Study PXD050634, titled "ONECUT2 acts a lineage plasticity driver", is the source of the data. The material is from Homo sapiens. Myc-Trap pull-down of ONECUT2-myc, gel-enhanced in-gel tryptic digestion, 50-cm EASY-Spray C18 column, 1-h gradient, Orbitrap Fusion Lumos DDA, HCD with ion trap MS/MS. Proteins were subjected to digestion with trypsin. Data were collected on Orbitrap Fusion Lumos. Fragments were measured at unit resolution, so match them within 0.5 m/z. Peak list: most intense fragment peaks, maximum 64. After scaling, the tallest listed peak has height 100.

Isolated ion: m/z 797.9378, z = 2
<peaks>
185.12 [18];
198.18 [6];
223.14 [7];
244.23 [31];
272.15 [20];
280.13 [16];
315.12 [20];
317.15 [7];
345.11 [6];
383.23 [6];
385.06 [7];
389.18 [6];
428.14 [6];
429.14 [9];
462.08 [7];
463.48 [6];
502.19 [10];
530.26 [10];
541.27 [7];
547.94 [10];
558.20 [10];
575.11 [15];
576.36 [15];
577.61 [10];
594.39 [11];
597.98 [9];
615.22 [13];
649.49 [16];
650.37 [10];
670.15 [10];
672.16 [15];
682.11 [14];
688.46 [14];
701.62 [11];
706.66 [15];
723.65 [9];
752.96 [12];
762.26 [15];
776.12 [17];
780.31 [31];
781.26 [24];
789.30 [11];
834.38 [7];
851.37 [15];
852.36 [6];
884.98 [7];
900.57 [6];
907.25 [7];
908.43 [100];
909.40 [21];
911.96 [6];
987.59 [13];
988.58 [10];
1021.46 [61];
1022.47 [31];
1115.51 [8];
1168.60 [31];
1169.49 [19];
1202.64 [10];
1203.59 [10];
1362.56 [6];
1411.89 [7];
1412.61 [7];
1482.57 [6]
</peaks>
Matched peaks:
244.23,y2
345.11,y3
900.57,y8
987.59,y9
1115.51,y10
558.20,y10++
1202.64,y11
280.13,b3
649.49,y12-H2O++
462.08,b5-H2O
988.58,y9 M+1
Best candidate: (-17.03)-QAPLSQSDITILTPK, 90%
Modified residues: cyclisation to pyroglutamate on the N-terminus
Molecular formula: C71H119N17O24
Monoisotopic mass: 1593.8614 Da
Precursor error: -0.2 ppm
Protein: Homeobox protein cut-like 1 (CUX1, P39880)
Location: 730-744
Organism: Homo sapiens
Measured neutral mass: 1593.861 Da
Stretches of unproven order: Q1-P3, D8-L12, P14-K15